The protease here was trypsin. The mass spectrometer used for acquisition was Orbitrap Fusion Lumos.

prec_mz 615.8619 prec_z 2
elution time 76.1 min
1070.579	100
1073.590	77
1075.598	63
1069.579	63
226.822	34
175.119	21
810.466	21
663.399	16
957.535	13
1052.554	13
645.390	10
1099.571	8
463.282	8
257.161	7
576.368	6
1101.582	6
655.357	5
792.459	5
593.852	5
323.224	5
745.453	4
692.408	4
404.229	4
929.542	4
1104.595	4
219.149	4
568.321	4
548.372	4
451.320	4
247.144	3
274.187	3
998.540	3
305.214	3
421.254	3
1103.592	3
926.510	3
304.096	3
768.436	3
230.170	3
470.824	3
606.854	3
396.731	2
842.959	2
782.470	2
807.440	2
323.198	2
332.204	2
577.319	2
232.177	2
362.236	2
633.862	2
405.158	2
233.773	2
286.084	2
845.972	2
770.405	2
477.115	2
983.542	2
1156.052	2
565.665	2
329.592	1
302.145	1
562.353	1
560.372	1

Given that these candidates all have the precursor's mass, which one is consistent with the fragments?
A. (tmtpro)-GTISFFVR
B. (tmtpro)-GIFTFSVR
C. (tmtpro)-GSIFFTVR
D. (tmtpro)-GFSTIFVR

Pick A, (tmtpro)-GTISFFVR.

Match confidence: 99%
Labelled peaks:
175.119,y1
274.187,y2
421.254,y3
568.321,y4
655.357,y5
768.436,y6
362.236,b1
463.282,b2
576.368,b3
663.399,b4
810.466,b5
957.535,b6
257.161,y2-NH3
404.229,y3-NH3
645.390,b4-H2O
792.459,b5-H2O
548.372,a3
782.470,a5
929.542,a6
606.854,precursor-H2O 2+
305.214,cleaved tag